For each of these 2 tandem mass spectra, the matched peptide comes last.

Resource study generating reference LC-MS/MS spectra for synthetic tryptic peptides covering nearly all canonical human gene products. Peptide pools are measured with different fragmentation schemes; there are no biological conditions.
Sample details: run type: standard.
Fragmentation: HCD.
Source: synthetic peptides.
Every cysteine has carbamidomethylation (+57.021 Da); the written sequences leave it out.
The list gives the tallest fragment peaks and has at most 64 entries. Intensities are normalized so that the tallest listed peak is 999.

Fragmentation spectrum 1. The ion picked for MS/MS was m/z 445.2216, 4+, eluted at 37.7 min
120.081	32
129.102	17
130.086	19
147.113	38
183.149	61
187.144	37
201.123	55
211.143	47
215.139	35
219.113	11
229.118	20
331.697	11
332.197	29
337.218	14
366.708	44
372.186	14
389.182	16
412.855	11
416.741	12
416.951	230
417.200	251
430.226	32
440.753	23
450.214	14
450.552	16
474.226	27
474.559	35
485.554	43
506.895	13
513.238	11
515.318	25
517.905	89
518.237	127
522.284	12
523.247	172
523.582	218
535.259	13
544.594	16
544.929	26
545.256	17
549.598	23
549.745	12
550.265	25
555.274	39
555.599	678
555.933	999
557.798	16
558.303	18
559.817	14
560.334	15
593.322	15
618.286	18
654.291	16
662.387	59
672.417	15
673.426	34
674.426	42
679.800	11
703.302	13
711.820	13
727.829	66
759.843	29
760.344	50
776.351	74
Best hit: IDEPTSNMDIFPTVAK - strong
Molecular formula: C78H124N18O27S
Calculated mass: 1776.8604 Da
Error: -1.7 ppm
Fragment ions:
120.081	32	imm F
129.102	17	y1-18
130.086	19	y1-17
147.113	38	y1
183.149	61	unassigned
187.144	37	unassigned
201.123	55	a2
211.143	47	unassigned
215.139	35	unassigned
219.113	11	unassigned
229.118	20	b2
331.697	11	y6^2+
332.197	29	unassigned
337.218	14	unassigned
366.708	44	unassigned
372.186	14	unassigned
389.182	16	unassigned
412.855	11	unassigned
416.741	12	unassigned
416.951	230	y15^4+
417.200	251	y15^4+ isotope
430.226	32	unassigned
440.753	23	unassigned
450.214	14	unassigned
450.552	16	unassigned
474.226	27	unassigned
474.559	35	unassigned
485.554	43	unassigned
506.895	13	unassigned
513.238	11	unassigned
515.318	25	y5
517.905	89	unassigned
518.237	127	unassigned
522.284	12	unassigned
523.247	172	unassigned
523.582	218	unassigned
535.259	13	unassigned
544.594	16	unassigned
544.929	26	unassigned
545.256	17	unassigned
549.598	23	unassigned
549.745	12	unassigned
550.265	25	unassigned
555.274	39	unassigned
555.599	678	unassigned
555.933	999	unassigned
557.798	16	unassigned
558.303	18	unassigned
559.817	14	unassigned
560.334	15	unassigned
593.322	15	unassigned
618.286	18	unassigned
654.291	16	unassigned
662.387	59	y6
672.417	15	unassigned
673.426	34	unassigned
674.426	42	unassigned
679.800	11	unassigned
703.302	13	unassigned
711.820	13	unassigned
727.829	66	unassigned
759.843	29	unassigned
760.344	50	unassigned
776.351	74	unassigned

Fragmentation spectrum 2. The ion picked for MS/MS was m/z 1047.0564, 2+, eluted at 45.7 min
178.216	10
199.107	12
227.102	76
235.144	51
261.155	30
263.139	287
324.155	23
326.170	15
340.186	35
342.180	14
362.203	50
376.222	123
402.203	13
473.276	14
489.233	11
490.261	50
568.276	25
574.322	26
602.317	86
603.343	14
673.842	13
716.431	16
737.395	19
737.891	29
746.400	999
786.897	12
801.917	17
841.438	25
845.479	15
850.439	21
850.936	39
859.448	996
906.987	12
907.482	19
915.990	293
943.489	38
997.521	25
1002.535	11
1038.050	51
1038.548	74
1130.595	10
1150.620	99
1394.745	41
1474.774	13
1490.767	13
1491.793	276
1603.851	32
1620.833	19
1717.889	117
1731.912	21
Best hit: VYLPEPPFPHAELIQTNK - very strong
Molecular formula: C99H149N23O27
Calculated mass: 2092.0993 Da
Error: -0.5 ppm
Fragment ions:
178.216	10	unassigned
199.107	12	int PE-28
227.102	76	int PE
235.144	51	a2
261.155	30	y2
263.139	287	b2
324.155	23	int PEP
326.170	15	unassigned
340.186	35	int LPE
342.180	14	int PPF
362.203	50	y3
376.222	123	b3
402.203	13	unassigned
473.276	14	b4
489.233	11	unassigned
490.261	50	y4
568.276	25	int PEPPF
574.322	26	a5
602.317	86	b5
603.343	14	y5
673.842	13	unassigned
716.431	16	y6
737.395	19	y13-18^2+
737.891	29	y13-17^2+
746.400	999	y13^2+
786.897	12	unassigned
801.917	17	y14-18^2+
841.438	25	unassigned
845.479	15	y7
850.439	21	y15-18^2+
850.936	39	y15-17^2+
859.448	996	y15^2+
906.987	12	y16-18^2+
907.482	19	y16-17^2+
915.990	293	y16^2+
943.489	38	b8
997.521	25	y17^2+
1002.535	11	unassigned
1038.050	51	parent-18^2+
1038.548	74	parent-17^2+
1130.595	10	unassigned
1150.620	99	y10
1394.745	41	y12
1474.774	13	y13-17
1490.767	13	b13
1491.793	276	y13
1603.851	32	b14
1620.833	19	y14
1717.889	117	y15
1731.912	21	b15